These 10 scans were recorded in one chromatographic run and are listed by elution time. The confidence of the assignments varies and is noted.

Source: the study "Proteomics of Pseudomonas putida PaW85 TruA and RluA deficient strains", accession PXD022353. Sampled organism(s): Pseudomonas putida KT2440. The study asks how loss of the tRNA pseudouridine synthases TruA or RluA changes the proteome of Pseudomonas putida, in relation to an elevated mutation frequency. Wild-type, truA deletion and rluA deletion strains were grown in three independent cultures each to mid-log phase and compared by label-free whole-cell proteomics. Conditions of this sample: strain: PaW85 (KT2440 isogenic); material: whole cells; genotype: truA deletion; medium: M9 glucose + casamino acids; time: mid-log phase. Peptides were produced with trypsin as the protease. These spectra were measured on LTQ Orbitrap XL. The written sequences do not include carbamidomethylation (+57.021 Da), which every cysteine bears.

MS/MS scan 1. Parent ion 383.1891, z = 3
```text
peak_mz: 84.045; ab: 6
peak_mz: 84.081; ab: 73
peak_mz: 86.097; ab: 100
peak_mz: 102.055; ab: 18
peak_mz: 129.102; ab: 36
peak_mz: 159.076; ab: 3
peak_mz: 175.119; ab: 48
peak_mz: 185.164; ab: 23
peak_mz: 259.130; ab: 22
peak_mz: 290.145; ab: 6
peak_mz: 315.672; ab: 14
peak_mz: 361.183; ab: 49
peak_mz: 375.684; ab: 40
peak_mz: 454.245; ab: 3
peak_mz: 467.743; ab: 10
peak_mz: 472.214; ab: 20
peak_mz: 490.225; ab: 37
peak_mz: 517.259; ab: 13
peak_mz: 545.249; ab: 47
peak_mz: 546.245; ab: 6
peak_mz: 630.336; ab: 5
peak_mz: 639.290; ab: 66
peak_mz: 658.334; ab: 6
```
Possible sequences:
#1 VRECLEADR (prob. 99%)
Elemental formula: C45H78N16O17S | Precursor error: +0.3 ppm | Intensity explained: 53% | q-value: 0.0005 | Taxon: Pseudomonas putida | Neutral mass: 1146.545 Da
Peak labels:
ion	m/z
immonium E-H2O	84.045
immonium L/I	86.097
immonium E	102.055
y1	175.119
y2	290.145
y3	361.183
y4-H2O	472.214
y4	490.225
b4	545.249
a5	630.336
b5	658.334

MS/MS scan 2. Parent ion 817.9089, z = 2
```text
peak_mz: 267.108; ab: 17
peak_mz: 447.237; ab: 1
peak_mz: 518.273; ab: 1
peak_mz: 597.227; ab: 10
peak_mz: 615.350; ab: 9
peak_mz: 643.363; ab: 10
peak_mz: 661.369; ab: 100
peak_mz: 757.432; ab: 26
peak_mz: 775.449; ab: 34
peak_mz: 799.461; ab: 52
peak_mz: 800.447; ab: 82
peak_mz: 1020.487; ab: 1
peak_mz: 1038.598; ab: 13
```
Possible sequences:
#1 HEGDSAPLAAAPAQTAK (prob. 90%)
Elemental formula: C69H111N21O25 | Precursor error: -1.7 ppm | Intensity explained: 21% | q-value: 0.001 | Taxon: Pseudomonas putida | Neutral mass: 1633.803 Da
Peak labels:
ion	m/z
b2	267.108
b6	597.227
y6	615.350
y8	757.432
b11	1020.487
y11	1038.598

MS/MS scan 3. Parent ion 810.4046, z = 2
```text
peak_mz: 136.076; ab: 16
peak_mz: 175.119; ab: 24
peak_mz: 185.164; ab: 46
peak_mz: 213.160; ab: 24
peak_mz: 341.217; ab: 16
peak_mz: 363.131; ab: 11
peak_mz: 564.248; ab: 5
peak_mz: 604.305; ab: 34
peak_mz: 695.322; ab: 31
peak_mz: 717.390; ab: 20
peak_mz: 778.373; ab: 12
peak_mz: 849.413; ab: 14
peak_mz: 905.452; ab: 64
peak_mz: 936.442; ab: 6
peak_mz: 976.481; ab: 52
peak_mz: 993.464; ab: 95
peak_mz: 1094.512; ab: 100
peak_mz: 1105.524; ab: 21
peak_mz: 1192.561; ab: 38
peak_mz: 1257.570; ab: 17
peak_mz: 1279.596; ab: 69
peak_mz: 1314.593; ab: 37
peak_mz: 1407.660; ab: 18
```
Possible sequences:
#1 IVQSSEAGMLSQVDR (prob. 70%)
#2 LVQSSEAGMLSQVDR (prob. 30%)
Neutral mass: 1618.795 Da
Peak labels under the best match:
ion	m/z
y1	175.119
a2	185.164
b2	213.160
b3	341.217
y5	604.305
y13-H2O++	695.322
y6	717.390
y8	905.452
y9	976.481
y10	1105.524
y11	1192.561
y12	1279.596
y13	1407.660
Probably co-isolated: SSMGYTGSATIEEMR/2 at m/z 810.36, with b4 363.131, y4 564.248, y6 778.373, y7 849.413, y8 936.442, y9 993.464, y10 1094.512, y11 1257.570, y12 1314.593

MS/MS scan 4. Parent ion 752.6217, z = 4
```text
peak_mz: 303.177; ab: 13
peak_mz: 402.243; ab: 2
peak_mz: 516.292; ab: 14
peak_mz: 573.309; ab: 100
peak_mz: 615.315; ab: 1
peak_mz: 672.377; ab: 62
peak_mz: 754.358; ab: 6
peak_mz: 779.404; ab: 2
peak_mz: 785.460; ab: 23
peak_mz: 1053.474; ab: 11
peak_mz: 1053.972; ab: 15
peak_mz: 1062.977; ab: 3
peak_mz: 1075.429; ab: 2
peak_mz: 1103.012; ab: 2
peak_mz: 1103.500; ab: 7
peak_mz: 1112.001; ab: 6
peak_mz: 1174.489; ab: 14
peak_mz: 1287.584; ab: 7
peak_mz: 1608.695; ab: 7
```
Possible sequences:
#1 NTYQMHNEGVLSAYKDNASVIVGNVAGR (prob. 90%)
Elemental formula: C128H203N39O43S | Precursor error: -1.4 ppm | Intensity explained: 96% | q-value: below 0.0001 | Taxon: Pseudomonas putida | Neutral mass: 3006.458 Da
Peak labels:
ion	m/z
y3	303.177
y4	402.243
y5	516.292
y6	573.309
y7	672.377
y8	785.460
b19-H2O++	1053.474
b19-NH3++	1053.972
b9	1075.429
b20-H2O++	1103.012
b20-NH3++	1103.500
b20++	1112.001
b10	1174.489
b11	1287.584
b14	1608.695

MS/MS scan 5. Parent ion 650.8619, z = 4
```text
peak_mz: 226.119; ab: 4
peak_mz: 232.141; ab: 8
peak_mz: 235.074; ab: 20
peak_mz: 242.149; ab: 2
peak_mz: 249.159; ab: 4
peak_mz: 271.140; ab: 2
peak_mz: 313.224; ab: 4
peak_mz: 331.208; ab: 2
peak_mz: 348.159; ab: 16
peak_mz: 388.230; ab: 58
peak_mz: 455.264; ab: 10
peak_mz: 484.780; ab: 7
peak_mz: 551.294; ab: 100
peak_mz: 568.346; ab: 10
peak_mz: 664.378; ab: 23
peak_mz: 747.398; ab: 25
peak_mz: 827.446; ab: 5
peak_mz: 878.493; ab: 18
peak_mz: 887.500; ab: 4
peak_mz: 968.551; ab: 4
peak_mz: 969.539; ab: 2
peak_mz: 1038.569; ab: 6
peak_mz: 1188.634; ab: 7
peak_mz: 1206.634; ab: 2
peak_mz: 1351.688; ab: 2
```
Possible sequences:
#1 IAGVNIPDNKHTVISLTYIYGVGR (prob. 90%)
Elemental formula: C118H190N32O34 | Precursor error: +2.4 ppm | Intensity explained: 70% | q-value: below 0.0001 | Taxon: Pseudomonas putida | Neutral mass: 2599.418 Da
Peak labels:
ion	m/z
y2	232.141
b3	242.149
int(GVN)	271.140
y3	331.208
y4	388.230
b5	455.264
y5	551.294
b6	568.346
y6	664.378
y7	827.446
b17-H2O++	878.493
b17++	887.500

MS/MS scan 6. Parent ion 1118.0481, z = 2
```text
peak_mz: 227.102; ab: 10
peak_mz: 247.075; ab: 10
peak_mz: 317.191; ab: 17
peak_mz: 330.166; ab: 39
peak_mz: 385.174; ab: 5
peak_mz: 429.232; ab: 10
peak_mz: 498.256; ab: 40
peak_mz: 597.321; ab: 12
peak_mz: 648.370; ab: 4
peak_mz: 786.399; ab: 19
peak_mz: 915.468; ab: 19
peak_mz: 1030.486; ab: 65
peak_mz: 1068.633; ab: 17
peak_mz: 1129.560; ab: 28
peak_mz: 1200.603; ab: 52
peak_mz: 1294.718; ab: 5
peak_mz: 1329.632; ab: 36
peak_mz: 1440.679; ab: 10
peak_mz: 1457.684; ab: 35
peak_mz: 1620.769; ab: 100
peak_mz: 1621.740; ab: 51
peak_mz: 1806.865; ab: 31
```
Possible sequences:
#1 TDLVSVYQEAVDNNADLAAAR (prob. 99%)
Elemental formula: C94H151N27O36 | Precursor error: +0.1 ppm | Intensity explained: 80% | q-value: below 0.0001 | Taxon: Pseudomonas putida | Neutral mass: 2234.082 Da
Peak labels:
ion	m/z
y3	317.191
b3	330.166
b4	429.232
b5-H2O	498.256
b6-H2O	597.321
y9	915.468
y10	1030.486
y11	1129.560
y12	1200.603
y13	1329.632
y14-NH3	1440.679
y14	1457.684
y15	1620.769
y17	1806.865

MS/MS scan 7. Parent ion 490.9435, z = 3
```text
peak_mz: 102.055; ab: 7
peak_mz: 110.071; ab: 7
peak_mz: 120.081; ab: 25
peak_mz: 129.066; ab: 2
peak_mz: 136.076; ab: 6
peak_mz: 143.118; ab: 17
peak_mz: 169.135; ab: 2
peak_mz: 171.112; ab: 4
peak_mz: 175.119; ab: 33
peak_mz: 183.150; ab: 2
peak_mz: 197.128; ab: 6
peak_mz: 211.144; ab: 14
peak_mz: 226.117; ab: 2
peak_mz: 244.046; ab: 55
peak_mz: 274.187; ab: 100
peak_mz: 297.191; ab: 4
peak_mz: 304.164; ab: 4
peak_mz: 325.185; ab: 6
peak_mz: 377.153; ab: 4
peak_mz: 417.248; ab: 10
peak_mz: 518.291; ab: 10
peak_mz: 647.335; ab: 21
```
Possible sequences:
#1 QGLELLGLETLER (prob. 90%)
Elemental formula: C64H111N17O22 | Precursor error: -0.2 ppm | Intensity explained: 25% | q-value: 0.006 | Taxon: Pseudomonas putida | Neutral mass: 1469.809 Da
Peak labels:
ion	m/z
immonium E	102.055
y1	175.119
y2	304.164
y3	417.248
y4	518.291
y5	647.335

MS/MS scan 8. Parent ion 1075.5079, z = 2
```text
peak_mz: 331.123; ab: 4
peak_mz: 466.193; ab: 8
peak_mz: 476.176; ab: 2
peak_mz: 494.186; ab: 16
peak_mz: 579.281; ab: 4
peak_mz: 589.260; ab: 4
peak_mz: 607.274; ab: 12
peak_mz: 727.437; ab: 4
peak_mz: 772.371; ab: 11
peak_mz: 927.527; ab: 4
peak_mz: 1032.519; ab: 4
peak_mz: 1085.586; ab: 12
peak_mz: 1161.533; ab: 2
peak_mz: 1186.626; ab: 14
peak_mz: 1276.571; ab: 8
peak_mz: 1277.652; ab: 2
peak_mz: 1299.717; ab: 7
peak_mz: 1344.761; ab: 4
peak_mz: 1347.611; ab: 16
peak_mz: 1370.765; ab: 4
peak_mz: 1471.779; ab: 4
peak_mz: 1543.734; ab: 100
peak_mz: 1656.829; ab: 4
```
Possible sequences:
#1 DTGGYLPVADESAWAEAIER (prob. 90%)
Elemental formula: C94H140N24O34 | Precursor error: +2.3 ppm | Intensity explained: 76% | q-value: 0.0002 | Taxon: Pseudomonas putida | Neutral mass: 2149.001 Da
Peak labels:
ion	m/z
b4	331.123
a5	466.193
b5-H2O	476.176
b5	494.186
b6-H2O	589.260
b6	607.274
y14++	772.371
y9	1032.519
y10	1161.533
b13	1276.571
y12	1347.611
y14	1543.734
y15	1656.829

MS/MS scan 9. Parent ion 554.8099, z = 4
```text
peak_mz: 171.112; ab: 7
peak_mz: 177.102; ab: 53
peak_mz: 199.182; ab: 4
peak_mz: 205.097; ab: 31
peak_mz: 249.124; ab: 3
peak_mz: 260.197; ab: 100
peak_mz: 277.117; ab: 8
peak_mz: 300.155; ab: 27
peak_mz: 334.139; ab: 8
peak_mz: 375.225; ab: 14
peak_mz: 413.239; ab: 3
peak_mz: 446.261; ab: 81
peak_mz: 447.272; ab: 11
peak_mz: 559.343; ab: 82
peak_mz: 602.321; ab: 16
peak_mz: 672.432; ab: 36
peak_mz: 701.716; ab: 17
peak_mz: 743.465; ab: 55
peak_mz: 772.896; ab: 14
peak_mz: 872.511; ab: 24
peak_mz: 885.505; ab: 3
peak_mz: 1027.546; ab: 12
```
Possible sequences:
#1 IGFEADKLKENVEALIADLK (prob. 99%)
Elemental formula: C100H166N24O32 | Precursor error: +0.2 ppm | Intensity explained: 93% | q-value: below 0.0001 | Taxon: Pseudomonas putida | Neutral mass: 2215.210 Da
Peak labels:
ion	m/z
b2	171.112
int(GF-CO)	177.102
int(GF)	205.097
int(FE-CO)	249.124
y2	260.197
int(FE)	277.117
int(VEA)	300.155
int(GFE)	334.139
y3	375.225
int(VEAL)	413.239
y4	446.261
y5	559.343
y6	672.432
y19+++	701.716
y7	743.465
b14++	772.896
y8	872.511
y16++	885.505

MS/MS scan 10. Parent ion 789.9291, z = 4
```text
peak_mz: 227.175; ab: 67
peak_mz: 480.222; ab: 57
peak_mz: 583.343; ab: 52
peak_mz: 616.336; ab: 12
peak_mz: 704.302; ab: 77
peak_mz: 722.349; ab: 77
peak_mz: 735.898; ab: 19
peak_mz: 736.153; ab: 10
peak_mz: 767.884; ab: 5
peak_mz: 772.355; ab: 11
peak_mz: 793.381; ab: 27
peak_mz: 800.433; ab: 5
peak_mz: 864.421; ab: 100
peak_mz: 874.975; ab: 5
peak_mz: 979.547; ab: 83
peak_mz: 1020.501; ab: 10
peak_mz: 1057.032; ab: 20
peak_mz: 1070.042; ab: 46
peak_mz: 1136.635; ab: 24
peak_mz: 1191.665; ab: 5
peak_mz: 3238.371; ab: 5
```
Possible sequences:
#1 ILEQVPLDTLKPAQQVFASTLAAELAM[Oxidation]SR (prob. 60%)
#2 other (prob. 40%)
Neutral mass: 3155.687 Da
Peak labels:
ion	m/z
b2	227.175
y4	480.222
b5	583.343
y6	722.349
y7	793.381
y8	864.421